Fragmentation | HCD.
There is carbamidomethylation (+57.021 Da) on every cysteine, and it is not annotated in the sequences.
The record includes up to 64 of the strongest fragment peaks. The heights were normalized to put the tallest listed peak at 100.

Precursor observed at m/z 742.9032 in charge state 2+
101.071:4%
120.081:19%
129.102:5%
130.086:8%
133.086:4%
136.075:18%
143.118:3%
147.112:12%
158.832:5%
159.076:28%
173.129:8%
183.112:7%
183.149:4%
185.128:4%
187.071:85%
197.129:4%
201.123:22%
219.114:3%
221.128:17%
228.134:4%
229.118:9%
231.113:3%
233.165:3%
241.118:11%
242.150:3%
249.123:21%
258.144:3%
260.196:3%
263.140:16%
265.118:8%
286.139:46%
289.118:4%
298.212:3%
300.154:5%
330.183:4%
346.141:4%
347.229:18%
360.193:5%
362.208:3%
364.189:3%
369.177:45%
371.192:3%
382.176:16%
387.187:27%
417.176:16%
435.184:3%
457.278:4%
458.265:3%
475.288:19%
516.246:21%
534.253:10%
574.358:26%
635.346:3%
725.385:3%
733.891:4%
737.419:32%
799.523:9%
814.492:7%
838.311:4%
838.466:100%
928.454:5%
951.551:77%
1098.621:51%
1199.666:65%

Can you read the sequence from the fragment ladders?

The 2+ precursor at m/z 742.9032 corresponds to a neutral mass of 1483.792 Da.

The y ions, taken from the C-terminus, build up from water plus a proton (19.018):
y1 147.112: +128.094 = K
y2 260.196: +113.084 = L/I
y3 347.229: +87.033 = S
y4 475.288: +128.059 = Q
y5 574.358: +99.070 = V
y6 737.419: +163.061 = Y
y7 838.466: +101.047 = T
y8 951.551: +113.085 = L/I
y9 1098.621: +147.070 = F
y10 1199.666: +101.045 = T
What is left from the last y ion to MH+: 285.13 = possibly E + R, or V + W

Reading the b ions from the N-terminus, with a proton (1.007) as the start:
b(n) 187.071: +186.064 = possibly W, or A + D, or E + G
b(n) 286.139: +99.068 = V
b(n) 387.187: +101.048 = T
b(n) 534.253: +147.066 = F

These singly charged ions give only part of the sequence: {186.064}VTFLTYVQSLK. L = Leu or Ile.

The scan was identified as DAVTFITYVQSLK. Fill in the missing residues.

186.064 = DA (calculated 186.064)
The whole peptide comes to 1483.792 Da, against 1483.792 measured.

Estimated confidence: 0.99
Identified fragments:
m/z 101.071: imm Q
m/z 120.081: imm F
m/z 129.102: y1-H2O
m/z 130.086: y1-NH3
m/z 136.075: imm Y
m/z 147.112: y1
m/z 159.076: a2
m/z 173.129: int VT-CO
m/z 183.112: int VT-H2O
m/z 187.071: b2
m/z 201.123: int VT
m/z 221.128: int TF-CO
m/z 228.134: int VQ
m/z 231.113: int TF-H2O
m/z 249.123: int TF
m/z 258.144: a3
m/z 260.196: y2
m/z 263.140: int YV
m/z 265.118: int TY
m/z 286.139: b3
m/z 347.229: y3
m/z 362.208: int TFI
m/z 364.189: int TYV
m/z 369.177: b4-H2O
m/z 387.187: b4
m/z 457.278: y4-H2O
m/z 458.265: y4-NH3
m/z 475.288: y4
m/z 516.246: b5-H2O
m/z 534.253: b5
m/z 574.358: y5
m/z 733.891: precursor-H2O²⁺
m/z 737.419: y6
m/z 838.466: y7
m/z 951.551: y8
m/z 1098.621: y9
m/z 1199.666: y10